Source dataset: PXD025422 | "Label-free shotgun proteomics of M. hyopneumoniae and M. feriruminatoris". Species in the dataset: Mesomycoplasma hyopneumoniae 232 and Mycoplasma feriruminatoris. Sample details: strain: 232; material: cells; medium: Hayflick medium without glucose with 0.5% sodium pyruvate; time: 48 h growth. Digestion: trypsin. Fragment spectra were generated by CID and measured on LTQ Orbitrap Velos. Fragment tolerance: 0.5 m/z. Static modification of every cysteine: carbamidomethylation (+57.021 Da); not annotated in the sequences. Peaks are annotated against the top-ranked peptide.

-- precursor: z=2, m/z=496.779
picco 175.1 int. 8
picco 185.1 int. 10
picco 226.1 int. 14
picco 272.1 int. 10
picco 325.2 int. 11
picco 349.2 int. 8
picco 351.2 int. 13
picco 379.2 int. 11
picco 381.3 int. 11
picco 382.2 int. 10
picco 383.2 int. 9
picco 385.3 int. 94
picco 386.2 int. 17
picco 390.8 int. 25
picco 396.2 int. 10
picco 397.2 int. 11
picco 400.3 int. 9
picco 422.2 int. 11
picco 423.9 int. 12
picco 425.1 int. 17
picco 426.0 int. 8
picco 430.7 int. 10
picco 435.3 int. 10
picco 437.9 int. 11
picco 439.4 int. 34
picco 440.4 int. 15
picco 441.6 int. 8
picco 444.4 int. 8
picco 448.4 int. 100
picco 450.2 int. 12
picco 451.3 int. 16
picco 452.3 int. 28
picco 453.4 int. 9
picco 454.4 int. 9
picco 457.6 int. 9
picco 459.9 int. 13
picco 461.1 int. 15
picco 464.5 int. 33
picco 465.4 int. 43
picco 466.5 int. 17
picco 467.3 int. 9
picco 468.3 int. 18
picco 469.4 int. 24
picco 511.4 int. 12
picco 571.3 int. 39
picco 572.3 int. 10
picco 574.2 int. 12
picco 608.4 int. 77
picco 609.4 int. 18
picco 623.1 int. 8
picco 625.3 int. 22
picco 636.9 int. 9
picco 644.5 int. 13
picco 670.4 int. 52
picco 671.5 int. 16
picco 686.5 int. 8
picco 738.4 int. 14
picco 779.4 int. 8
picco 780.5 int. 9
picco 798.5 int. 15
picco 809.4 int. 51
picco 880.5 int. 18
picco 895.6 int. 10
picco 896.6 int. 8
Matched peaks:
175.1 y1
272.1 y2
385.3 y3
571.3 y5
670.4 y6
798.5 y7
895.6 y8
448.4 y8++
422.2 b4
608.4 b6
780.5 y7-H2O
439.4 y8-H2O++
386.2 y3 isotope
572.3 y5 isotope
609.4 b6 isotope
671.5 y6 isotope
Putative IDs:
1) PPQVADLPR	0.99
Calculated monoisotopic mass: 991.5451 Da
Share of listed intensity explained: 43%
Neutral mass: 991.543 Da
Specificity: one end was not made by the enzyme
Order not fixed by the main ion series: A5-D6